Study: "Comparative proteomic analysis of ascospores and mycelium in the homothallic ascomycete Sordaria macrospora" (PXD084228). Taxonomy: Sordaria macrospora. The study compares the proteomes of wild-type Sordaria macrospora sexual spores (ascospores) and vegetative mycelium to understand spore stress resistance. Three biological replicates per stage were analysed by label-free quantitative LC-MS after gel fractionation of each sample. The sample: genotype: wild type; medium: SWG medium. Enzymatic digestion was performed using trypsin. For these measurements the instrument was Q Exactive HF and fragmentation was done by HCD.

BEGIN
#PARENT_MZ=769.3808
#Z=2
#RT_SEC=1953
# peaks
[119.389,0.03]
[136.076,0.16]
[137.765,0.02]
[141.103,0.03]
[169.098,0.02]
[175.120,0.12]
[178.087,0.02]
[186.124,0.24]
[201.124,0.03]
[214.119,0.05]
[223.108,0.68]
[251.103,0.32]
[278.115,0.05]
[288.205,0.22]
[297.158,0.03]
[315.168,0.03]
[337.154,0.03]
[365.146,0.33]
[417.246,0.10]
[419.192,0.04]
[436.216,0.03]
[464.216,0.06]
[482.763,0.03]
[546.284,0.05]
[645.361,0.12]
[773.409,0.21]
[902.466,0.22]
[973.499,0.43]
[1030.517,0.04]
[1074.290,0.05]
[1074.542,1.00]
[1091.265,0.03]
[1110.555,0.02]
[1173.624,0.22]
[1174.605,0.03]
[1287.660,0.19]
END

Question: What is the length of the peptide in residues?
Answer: It contains 13 residues.

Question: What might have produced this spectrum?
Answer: SYNVTAEQVEEIR, 0.99

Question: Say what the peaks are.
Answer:
175.120 → y1 +R
288.205 → y2 +I
417.246 → y3 +E
546.284 → y4 +E
645.361 → y5 +V
773.409 → y6 +Q
902.466 → y7 +E
973.499 → y8 +A
1074.542 → y9 +T
1173.624 → y10 +V
1287.660 → y11 +N
251.103 → b2 +SY
365.146 → b3 +N
464.216 → b4 +V
223.108 → a2
337.154 → a3
186.124 → internal NV-28
201.124 → internal VT
214.119 → internal NV
278.115 → internal YN
297.158 → internal NVT-18
315.168 → internal NVT
136.076 → immonium Y

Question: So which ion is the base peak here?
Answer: m/z 1074.542 is y9: the last 9 residues (TAEQVEEIR), charge 1+.